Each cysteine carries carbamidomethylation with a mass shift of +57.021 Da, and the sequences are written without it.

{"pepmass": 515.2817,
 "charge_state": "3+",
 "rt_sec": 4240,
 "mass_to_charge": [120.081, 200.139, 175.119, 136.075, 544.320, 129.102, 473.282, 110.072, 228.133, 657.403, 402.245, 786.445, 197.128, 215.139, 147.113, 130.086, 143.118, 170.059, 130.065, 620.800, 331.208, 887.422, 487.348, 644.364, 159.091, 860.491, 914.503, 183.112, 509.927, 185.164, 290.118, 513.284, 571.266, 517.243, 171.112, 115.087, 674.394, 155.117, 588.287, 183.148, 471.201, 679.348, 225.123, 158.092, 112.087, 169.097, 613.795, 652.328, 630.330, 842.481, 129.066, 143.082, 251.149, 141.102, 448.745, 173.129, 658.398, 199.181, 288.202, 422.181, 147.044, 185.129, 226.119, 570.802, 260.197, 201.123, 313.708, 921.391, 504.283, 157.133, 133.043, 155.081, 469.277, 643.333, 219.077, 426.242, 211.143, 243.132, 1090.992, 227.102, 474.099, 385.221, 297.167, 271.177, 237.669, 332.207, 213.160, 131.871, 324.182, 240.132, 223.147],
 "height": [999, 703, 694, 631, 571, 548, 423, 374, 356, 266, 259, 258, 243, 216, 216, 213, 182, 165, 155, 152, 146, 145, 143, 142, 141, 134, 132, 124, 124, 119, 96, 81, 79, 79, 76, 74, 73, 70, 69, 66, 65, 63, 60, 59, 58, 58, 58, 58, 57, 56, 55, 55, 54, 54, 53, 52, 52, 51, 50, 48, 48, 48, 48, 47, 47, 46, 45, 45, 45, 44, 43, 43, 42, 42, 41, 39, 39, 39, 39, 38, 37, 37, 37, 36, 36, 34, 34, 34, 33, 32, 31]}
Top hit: NIAAM[Oxidation]LQELAAAGVR, secure
Calculated monoisotopic mass: 1542.8188 Da
Precursor mass error: +2.9 ppm
Intensity explained: 37%
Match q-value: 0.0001
Protein: DsrE-like protein (Moth_0433, Q2RLC5)
Taxon: Moorella thermoacetica
Neutral mass: 1542.823 Da
Order taken from the database: N1-I2, A3-M5, G13-V14
Annotated peaks: imm(R-NH3) (112.087); y1-NH3 (158.092); y1 (175.119); a2 (200.139); b2 (228.133); a3 (271.177); int. AAM[Oxidation] (290.118); y3 (331.208); y4-NH3 (385.221); y4 (402.245); y9-H2O(2+) (448.745); y5 (473.282); b5 (517.243); y6 (544.320); b6 (630.330); y7 (657.403); y8 (786.445); b8 (887.422); y9 (914.503)

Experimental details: The biological source of the sample is Moorella thermoacetica ATCC 39073. Sample conditions: strain: ATCC 39073; material: spores; treatment: sporulation at 55 °C; medium: meat liver agar; extract: total spore protein extract. The proteins underwent trypsin digestion. The instrument was Exactive Plus, and the fragmentation method was HCD.